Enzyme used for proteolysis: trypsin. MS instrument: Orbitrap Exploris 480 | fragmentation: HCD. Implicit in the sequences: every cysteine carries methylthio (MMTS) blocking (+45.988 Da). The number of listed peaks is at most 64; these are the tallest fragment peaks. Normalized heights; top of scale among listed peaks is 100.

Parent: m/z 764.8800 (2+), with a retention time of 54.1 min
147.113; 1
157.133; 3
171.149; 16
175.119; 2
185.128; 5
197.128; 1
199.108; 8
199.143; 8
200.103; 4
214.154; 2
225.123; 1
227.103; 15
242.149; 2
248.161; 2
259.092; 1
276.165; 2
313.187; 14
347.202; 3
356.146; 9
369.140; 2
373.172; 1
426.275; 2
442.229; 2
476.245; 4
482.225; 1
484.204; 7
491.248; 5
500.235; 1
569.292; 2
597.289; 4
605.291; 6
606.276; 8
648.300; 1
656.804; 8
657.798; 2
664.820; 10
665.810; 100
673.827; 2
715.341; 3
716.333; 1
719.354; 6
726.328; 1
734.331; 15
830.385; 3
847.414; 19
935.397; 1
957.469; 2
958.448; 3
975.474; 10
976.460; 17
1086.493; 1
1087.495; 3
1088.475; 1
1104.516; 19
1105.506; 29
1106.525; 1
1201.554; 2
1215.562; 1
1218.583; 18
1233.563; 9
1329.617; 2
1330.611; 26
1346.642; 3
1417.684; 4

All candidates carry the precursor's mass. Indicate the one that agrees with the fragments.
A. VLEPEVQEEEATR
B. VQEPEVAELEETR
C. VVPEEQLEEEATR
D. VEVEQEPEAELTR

C. For the b and y ions, the match counts are 7 for A, 4 for B, 14 for C and 4 for D.

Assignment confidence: very high
Fragment ions: 175.119 y1; 276.165 y2; 347.202 y3; 476.245 y4; 605.291 y5; 734.331 y6; 847.414 y7; 975.474 y8; 1104.516 y9; 1233.563 y10; 1330.611 y11; 665.810 y11 2+; 715.341 y12 2+; 199.143 b2; 830.385 y7-NH3; 957.469 y8-H2O; 958.448 y8-NH3; 1087.495 y9-NH3; 656.804 y11-H2O 2+; 171.149 a2; 197.128 internal VP; 199.108 internal PE-CO; 214.154 internal QL-CO; 227.103 internal PE; 242.149 internal QL; 259.092 internal EE; 356.146 internal PEE; 484.204 internal PEEQ; 500.235 internal EEQL; 597.289 internal PEEQL; 726.328 internal PEEQLE